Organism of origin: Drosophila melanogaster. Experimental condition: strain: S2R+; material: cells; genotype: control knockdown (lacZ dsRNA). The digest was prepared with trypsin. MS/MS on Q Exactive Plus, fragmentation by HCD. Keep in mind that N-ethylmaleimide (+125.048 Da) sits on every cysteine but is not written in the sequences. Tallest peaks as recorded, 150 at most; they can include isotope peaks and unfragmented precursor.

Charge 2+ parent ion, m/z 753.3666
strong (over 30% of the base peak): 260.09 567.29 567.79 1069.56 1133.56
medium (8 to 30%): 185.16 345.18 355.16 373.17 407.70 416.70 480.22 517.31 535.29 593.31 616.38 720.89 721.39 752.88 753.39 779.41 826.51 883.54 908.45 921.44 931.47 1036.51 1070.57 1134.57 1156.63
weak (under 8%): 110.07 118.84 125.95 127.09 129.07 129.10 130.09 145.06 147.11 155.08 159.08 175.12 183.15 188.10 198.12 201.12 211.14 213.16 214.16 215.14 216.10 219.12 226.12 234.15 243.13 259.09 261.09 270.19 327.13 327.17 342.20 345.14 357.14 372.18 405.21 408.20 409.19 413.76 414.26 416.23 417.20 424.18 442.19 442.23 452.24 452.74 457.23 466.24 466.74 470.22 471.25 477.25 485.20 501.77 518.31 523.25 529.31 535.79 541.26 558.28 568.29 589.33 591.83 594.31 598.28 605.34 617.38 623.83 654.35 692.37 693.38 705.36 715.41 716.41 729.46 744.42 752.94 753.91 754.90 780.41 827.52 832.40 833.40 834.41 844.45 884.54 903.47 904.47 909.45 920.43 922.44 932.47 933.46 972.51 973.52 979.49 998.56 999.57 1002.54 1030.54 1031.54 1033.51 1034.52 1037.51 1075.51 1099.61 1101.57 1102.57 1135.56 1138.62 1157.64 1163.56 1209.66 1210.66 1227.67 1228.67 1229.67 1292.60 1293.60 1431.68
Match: SGDLPGAESVLASM[+15.9949]R [very high]
Modified residues: oxidation on M14
Molecular formula: C61H104N18O24S
Calculated monoisotopic mass: 1504.7192 Da
Error: -0.3 ppm
Cleavages seen: 12 of 14
Annotation: 567.29 -> y11++ | 260.09 -> b3 | 1133.56 -> y11 | 567.79 -> y11++ isotope | 1069.56 -> y11-CH4SO | 1134.57 -> y11 isotope | 355.16 -> b4-H2O | 1036.51 -> y10 | 535.29 -> y11-CH4SO++ | 779.41 -> y7 | 1070.57 -> y11-CH4SO isotope | 345.18 -> a4 | 593.31 -> y5 | 908.45 -> y8 | 185.16 -> int. VL-CO | 480.22 -> y4 | 373.17 -> b4 | 409.19 -> y3 | 844.45 -> y8-CH4SO | 213.16 -> int. VL | 175.12 -> y1 | 972.51 -> y10-CH4SO | 623.83 -> y12++ | 568.29 -> y11++ 2nd isotope | 145.06 -> b2 | 692.37 -> y6 | 535.79 -> y11-CH4SO++ isotope | 1135.56 -> y11 2nd isotope | 226.12 -> int. PGA | 261.09 -> b3 isotope | 155.08 -> int. PG | 715.41 -> y7-CH4SO | 979.49 -> y9 | 529.31 -> y5-CH4SO | 780.41 -> y7 isotope | 558.28 -> y11-H2O++ | 416.23 -> y4-CH4SO | 183.15 -> int. LP-CO | 1037.51 -> y10 isotope | 211.14 -> int. LP | 909.45 -> y8 isotope | 541.26 -> int. PGAESV | 345.14 -> int. GAES | 159.08 -> int. AS | 127.09 -> int. PG-CO | 594.31 -> y5 isotope | 973.52 -> y10-CH4SO isotope | 470.22 -> b5 | 716.41 -> y7-CH4SO isotope | 598.28 -> b7 | 442.23 -> a5 | 129.07 -> int. GA | 214.16 -> int. VL isotope | 693.38 -> y6 isotope | 442.19 -> int. PGAES | 591.83 -> y12-CH4SO++
Another precursor seems to contribute: LREGQTM[+15.9949]VVAGTDGPIVTQIR [z=3] - 270.19 -> b2 | 517.31 -> y4 | 616.38 -> y5 | 729.46 -> y6 | 826.51 -> y7 | 832.40 -> b7 | 883.54 -> y8 | 931.47 -> b8 | 998.56 -> y9 | 1030.54 -> b9 | 1099.61 -> y10 | 1101.57 -> b10 | 1156.63 -> y11 | 1227.67 -> y12